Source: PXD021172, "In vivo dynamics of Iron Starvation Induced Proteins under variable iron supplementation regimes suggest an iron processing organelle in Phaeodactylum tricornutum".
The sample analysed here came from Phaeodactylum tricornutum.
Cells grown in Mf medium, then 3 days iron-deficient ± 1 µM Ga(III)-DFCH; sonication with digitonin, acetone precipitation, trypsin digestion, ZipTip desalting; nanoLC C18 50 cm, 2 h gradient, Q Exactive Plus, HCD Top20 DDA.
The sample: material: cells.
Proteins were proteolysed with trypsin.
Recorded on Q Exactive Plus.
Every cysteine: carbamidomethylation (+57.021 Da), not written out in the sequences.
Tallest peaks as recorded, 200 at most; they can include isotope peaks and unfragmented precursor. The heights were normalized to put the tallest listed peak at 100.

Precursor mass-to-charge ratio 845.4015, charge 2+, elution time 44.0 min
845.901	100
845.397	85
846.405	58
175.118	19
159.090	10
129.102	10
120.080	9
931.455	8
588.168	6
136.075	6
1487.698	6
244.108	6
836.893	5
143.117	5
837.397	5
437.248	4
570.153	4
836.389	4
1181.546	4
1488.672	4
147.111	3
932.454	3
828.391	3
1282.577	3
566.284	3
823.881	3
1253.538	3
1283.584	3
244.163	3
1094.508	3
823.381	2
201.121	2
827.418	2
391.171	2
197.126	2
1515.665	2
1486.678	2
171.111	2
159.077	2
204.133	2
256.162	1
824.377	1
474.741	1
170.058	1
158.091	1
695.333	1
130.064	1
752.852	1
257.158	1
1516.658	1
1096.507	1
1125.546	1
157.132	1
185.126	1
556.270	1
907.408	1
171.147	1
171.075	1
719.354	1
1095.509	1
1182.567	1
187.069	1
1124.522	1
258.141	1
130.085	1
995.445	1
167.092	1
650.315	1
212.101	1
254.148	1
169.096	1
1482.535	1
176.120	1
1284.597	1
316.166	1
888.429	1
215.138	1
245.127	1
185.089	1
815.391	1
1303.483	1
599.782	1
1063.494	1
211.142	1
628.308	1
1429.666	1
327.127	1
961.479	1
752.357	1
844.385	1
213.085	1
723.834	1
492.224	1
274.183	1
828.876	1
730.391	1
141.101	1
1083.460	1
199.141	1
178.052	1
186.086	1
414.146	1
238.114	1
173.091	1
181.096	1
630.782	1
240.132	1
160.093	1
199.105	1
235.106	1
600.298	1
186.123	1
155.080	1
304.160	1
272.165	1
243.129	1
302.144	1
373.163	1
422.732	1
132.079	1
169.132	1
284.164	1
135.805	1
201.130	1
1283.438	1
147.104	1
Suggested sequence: WGFTSYPREEYVR
Confidence: very high
Mods: none
Elemental formula: C79H108N20O22
Monoisotopic mass: 1688.7947 Da
Explained intensity: 76%
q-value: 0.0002
Protein: 60S ribosomal protein L10 (PTTT1_LOCUS41520, A0A8J9TUZ2)
Protein's organism: Phaeodactylum tricornutum
Observed mass: 1688.788 Da
Stretches of unproven order: P7-R8
Annotation: [(120.080, "imm. F"), (136.075, "imm. Y"), (158.091, "y1-NH3+"), (159.090, "imm. W"), (160.093, "imm. W iso1"), (175.118, "y1+"), (176.120, "y1+ iso1"), (244.108, "b2+"), (257.158, "y2-NH3+"), (274.183, "y2+"), (373.163, "b3-H2O+"), (391.171, "b3+"), (437.248, "y3+"), (474.741, "y7++"), (492.224, "b4+"), (556.270, "y8++"), (566.284, "y4+"), (599.782, "y9++"), (650.315, "y10++"), (695.333, "y5+"), (723.834, "y11++"), (752.357, "y12++"), (836.389, "precursor-H2O++"), (836.893, "precursor-NH3++"), (837.397, "precursor-NH3++ iso1"), (845.397, "precursor++"), (845.901, "precursor++ iso1"), (846.405, "precursor++ iso2"), (931.455, "y7-NH3+"), (932.454, "y7-NH3+ iso1"), (995.445, "b8+"), (1094.508, "y8-NH3+"), (1095.509, "y8-NH3+ iso1"), (1096.507, "a9+"), (1124.522, "b9+"), (1181.546, "y9-NH3+"), (1253.538, "b10+"), (1282.577, "y10-NH3+"), (1283.584, "y10-NH3+ iso1"), (1284.597, "y10-NH3+ iso2"), (1429.666, "y11-NH3+"), (1486.678, "y12-NH3+"), (1515.665, "b12+"), (1516.658, "b12+ iso1")]